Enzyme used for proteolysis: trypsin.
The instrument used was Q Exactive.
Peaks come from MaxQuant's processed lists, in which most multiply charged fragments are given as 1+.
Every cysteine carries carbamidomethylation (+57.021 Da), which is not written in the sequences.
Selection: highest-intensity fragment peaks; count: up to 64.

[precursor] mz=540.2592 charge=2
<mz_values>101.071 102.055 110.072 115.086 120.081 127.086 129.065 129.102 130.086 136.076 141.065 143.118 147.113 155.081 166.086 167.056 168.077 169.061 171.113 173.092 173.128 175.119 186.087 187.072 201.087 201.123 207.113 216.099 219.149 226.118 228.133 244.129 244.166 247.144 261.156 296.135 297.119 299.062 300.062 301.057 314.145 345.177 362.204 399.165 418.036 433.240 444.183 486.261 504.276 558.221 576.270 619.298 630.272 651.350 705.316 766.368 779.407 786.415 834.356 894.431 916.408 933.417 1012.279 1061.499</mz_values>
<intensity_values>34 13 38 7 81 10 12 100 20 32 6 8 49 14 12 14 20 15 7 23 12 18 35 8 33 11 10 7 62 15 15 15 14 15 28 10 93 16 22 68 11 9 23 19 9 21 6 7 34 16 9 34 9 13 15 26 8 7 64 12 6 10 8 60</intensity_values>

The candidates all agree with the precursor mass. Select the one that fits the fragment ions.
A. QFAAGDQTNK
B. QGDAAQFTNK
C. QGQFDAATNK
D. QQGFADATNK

Option: C; peptide: QGQFDAATNK. Matching the b and y ions to the spectrum gives 4 for A, 7 for B, 11 for C and 8 for D.

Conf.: 0.99
Explained peaks:
147.113,y1
261.156,y2
362.204,y3
433.240,y4
504.276,y5
619.298,y6
766.368,y7
894.431,y8
186.087,b2
314.145,b3
933.417,b9
129.102,y1-H2O
130.086,y1-NH3
244.129,y2-NH3
345.177,y3-NH3
486.261,y5-H2O
168.077,b2-H2O
169.061,b2-NH3
296.135,b3-H2O
297.119,b3-NH3
444.183,b4-NH3
558.221,b5-H2O
101.071,a1
155.081,int. AT-H2O
173.092,int. AT
187.072,int. DA
216.099,int. TN
120.081,imm. F